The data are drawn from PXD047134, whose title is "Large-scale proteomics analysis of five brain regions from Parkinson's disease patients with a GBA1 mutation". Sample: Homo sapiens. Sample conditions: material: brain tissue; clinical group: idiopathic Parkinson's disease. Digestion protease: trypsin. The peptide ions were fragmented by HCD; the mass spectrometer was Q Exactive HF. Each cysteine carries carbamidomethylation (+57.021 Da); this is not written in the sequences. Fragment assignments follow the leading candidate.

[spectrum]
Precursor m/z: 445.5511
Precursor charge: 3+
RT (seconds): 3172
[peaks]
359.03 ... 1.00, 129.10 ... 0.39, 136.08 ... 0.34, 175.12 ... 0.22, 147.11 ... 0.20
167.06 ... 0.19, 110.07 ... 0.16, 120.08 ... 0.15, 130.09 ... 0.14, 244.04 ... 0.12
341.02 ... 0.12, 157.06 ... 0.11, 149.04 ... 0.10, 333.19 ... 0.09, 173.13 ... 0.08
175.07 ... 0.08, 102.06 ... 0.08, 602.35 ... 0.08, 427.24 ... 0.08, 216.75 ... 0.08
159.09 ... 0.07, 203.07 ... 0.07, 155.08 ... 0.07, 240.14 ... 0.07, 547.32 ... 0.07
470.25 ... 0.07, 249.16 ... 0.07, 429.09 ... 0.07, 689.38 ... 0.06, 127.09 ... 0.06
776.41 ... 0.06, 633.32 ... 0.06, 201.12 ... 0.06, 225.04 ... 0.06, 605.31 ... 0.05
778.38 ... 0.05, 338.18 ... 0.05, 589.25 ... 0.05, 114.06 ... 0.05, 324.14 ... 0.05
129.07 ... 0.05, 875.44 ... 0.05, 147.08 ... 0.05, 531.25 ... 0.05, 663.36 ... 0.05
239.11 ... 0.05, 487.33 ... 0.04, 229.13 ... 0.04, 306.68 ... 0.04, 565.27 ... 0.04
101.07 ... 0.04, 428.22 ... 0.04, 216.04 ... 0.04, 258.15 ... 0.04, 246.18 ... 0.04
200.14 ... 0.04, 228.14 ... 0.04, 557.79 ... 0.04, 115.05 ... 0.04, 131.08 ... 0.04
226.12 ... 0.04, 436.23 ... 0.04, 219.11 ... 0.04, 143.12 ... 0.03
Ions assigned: 147.11 (y(1)) | 333.19 (y(2)) | 470.25 (y(3)) | 633.32 (y(4)) | 875.44 (y(6)) | 203.07 (b(2)) | 589.25 (b(5)) | 129.10 (y(1)-H2O) | 130.09 (y(1)-NH3) | 557.79 (y(8)-H2O++) | 175.07 (a(2)) | 102.06 (immonium E) | 110.07 (immonium H) | 136.08 (immonium Y) | 159.09 (immonium W)
Interpretation: SDEKEIYHWK [very high, 99%]
Formula: C61H87N15O19
Precursor mass error: +0.9 ppm
Matched intensity: 32%
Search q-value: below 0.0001